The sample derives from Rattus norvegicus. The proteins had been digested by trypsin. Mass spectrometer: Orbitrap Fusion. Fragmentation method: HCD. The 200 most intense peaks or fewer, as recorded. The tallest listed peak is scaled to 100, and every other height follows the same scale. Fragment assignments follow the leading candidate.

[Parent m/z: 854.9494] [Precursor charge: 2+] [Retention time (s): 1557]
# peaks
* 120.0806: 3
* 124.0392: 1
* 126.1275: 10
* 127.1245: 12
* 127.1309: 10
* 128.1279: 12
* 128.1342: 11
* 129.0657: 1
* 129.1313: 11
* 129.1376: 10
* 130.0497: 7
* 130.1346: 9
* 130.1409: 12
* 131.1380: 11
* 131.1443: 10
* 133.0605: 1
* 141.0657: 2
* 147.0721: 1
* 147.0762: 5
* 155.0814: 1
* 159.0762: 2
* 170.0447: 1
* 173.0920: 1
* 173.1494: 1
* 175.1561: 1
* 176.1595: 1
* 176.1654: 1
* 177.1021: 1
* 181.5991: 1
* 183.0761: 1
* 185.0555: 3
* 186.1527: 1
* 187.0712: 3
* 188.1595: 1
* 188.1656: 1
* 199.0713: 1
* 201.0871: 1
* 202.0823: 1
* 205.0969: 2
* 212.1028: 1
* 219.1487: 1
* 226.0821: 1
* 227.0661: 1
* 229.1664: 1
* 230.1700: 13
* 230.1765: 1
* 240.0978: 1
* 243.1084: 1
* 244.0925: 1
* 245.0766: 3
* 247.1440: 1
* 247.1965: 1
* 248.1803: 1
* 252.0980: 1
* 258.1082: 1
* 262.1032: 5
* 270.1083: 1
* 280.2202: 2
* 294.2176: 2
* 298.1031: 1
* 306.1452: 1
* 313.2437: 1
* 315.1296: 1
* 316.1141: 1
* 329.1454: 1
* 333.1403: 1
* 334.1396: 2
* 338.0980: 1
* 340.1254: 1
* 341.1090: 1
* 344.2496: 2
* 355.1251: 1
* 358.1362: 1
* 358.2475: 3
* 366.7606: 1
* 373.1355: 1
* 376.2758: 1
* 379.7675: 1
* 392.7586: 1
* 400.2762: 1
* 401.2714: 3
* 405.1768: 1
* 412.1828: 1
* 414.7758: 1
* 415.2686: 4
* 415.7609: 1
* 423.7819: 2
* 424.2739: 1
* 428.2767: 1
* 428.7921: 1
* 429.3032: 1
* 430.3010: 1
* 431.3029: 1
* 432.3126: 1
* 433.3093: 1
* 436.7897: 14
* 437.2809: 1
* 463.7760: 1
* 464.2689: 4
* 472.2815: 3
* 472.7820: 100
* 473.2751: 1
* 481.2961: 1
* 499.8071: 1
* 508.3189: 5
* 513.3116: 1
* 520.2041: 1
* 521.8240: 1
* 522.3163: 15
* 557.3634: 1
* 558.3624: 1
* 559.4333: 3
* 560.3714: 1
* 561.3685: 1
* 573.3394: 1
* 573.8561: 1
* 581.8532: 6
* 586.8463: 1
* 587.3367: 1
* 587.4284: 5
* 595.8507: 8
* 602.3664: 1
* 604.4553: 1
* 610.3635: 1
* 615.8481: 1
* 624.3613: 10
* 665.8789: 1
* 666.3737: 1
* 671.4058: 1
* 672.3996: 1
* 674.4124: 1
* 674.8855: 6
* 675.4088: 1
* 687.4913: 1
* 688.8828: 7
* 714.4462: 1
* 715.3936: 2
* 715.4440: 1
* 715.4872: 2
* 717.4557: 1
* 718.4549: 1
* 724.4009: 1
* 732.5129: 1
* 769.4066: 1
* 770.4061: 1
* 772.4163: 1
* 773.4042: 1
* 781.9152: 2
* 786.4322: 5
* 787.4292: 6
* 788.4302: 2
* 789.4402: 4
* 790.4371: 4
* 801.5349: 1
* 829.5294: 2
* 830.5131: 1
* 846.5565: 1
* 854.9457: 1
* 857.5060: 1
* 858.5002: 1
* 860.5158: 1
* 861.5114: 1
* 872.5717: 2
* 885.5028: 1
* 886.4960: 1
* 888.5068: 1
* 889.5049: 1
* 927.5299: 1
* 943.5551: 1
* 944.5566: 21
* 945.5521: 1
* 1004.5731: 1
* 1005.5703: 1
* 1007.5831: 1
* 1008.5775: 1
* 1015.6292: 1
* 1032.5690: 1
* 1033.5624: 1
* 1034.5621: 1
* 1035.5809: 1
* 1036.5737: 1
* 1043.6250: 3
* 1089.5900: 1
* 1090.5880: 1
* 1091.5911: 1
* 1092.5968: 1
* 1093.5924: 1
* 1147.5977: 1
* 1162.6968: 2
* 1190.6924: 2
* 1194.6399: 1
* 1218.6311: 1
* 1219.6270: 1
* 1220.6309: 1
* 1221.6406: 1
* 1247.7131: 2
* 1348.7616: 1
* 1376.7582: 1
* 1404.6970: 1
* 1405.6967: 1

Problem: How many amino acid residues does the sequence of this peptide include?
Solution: It has 11 residues.

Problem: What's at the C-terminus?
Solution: It is glutamine (Q).

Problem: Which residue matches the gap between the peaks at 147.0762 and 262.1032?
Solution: The peaks are 115.0270 apart, matching aspartate (D) with residue mass 115.0269.

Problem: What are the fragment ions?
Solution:
- y1, 147.0762
- y2, 262.1032
- y3, 333.1403
- b1, 587.4284
- b2, 715.4872
- b3, 829.5294
- b4, 944.5566
- b5, 1043.6250
- b5(2+), 522.3163
- b6, 1190.6924
- b6(2+), 595.8507
- b7, 1247.7131
- b7(2+), 624.3613
- b8, 1376.7582
- b8(2+), 688.8828
- b9(2+), 724.4009
- b10(2+), 781.9152
- y1-H2O, 129.0657
- y2-H2O, 244.0925
- y2-NH3, 245.0766
- y3-H2O, 315.1296
- y3-NH3, 316.1141
- b4-NH3, 927.5299
- b5-H2O(2+), 513.3116
- b6-H2O(2+), 586.8463
- b6-NH3(2+), 587.3367
- b7-NH3(2+), 615.8481
- b9-H2O(2+), 715.3936
- b10-NH3(2+), 773.4042
- a1, 559.4333
- a2, 687.4913
- a3, 801.5349
- a5, 1015.6292
- a6, 1162.6968
- a8, 1348.7616
- prec(2+), 854.9457
- internal-GEA-H2O, 240.0978
- internal-GEA, 258.1082
- internal-NDV, 329.1454
- internal-FGE, 334.1396
- internal-QND, 358.1362
- internal-GEAD, 373.1355
- internal-FGEA, 405.1768
- F immonium, 120.0806
- intact tag, 230.1700
- reporter, 126.1275
- reporter, 127.1245
- reporter, 127.1309
- reporter, 128.1279
- reporter, 128.1342
- reporter, 129.1313
- reporter, 129.1376
- reporter, 130.1346
- reporter, 130.1409
- reporter, 131.1380
- reporter, 131.1443
- b4 isotope, 945.5521

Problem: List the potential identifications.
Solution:
1. (+229.16)-K(+229.16)QNDVFGEADQ - 99%